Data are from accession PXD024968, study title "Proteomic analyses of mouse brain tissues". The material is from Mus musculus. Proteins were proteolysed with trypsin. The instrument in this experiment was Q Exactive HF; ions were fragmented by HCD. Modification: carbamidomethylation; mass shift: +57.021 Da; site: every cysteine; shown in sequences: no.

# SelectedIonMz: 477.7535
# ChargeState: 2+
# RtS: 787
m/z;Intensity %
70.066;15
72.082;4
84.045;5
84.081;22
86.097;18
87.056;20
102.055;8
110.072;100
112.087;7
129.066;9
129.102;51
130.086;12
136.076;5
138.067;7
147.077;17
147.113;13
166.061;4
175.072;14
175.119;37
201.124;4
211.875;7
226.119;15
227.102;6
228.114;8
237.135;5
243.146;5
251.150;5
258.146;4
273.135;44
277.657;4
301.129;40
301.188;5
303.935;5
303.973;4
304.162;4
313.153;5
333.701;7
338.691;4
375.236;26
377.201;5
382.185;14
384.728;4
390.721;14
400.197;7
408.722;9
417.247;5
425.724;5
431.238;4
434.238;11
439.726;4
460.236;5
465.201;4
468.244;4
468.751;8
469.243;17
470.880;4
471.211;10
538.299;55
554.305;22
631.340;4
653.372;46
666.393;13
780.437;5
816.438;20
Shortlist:
1) SSNKYSLR | 95%
Chemical formula: C40H67N13O14
Precursor error: -0.6 ppm
Explained intensity: 36%
Bond coverage: 6 of 7
Labelled peaks: y1 at 175.119, y3 at 375.236, y4 at 538.299, y5 at 666.393, y5²⁺ at 333.701, y6 at 780.437, y6²⁺ at 390.721, y7²⁺ at 434.238, b2 at 175.072, y7-NH3²⁺ at 425.724, b7-NH3²⁺ at 382.185, a2 at 147.077, p-H2O²⁺ at 468.751, p-NH3²⁺ at 469.243, immonium K-NH3 at 84.081, immonium L/I at 86.097, immonium N at 87.056, immonium R-NH3 at 112.087, immonium Y at 136.076
Probable second peptide in the scan: HYVHLER [z=2] - b2 at 301.129, y2 at 304.162, b3 at 400.197, y3 at 417.247, y4 at 554.305, y5 at 653.372, y6 at 816.438